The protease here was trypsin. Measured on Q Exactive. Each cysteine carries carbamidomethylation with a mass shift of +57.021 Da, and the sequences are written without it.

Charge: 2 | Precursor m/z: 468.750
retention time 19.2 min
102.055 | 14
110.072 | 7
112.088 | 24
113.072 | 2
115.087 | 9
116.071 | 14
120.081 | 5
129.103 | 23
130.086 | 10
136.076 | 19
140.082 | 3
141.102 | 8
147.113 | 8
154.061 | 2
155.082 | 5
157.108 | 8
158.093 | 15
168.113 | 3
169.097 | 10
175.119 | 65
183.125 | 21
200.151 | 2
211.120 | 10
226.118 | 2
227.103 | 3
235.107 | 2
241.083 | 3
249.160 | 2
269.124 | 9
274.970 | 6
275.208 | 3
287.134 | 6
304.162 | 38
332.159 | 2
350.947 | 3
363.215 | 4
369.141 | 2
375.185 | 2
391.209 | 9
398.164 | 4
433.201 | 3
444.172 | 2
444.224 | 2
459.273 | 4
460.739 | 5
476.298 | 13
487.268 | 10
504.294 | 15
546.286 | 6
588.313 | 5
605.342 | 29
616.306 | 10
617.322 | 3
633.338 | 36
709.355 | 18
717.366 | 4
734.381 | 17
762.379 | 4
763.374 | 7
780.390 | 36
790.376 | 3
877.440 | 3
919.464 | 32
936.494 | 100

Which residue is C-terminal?
Arginine, symbol R.

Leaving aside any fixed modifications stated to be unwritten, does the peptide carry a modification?
No modifications to list.

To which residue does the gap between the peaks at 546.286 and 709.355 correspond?
Observed 163.069, residue mass 163.063, matched to tyrosine (Y).

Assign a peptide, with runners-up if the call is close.
* RAYLEER: 99%

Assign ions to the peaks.
- 175.12: y1 +R
- 304.16: y2 +E
- 433.20: y3 +E
- 546.29: y4 +L
- 709.36: y5 +Y
- 780.39: y6 +A
- 391.21: b3 +RAY
- 504.29: b4 +L
- 633.34: b5 +E
- 762.38: b6 +E
- 157.11: y1-H2O
- 158.09: y1-NH3
- 287.13: y2-NH3
- 211.12: b2-NH3
- 487.27: b4-NH3
- 616.31: b5-NH3
- 200.15: a2
- 363.22: a3
- 476.30: a4
- 605.34: a5
- 734.38: a6
- 936.49: prec
- 235.11: int(AY)
- 102.06: immonium E
- 112.09: immonium R-NH3
- 136.08: immonium Y

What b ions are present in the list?
b3, b4, b5 and b6.

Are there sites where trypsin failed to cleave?
Yes, 1: after R1.

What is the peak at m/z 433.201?
The peak at m/z 433.201 belongs to y3, i.e. the last 3 residues (EER), charge 1+.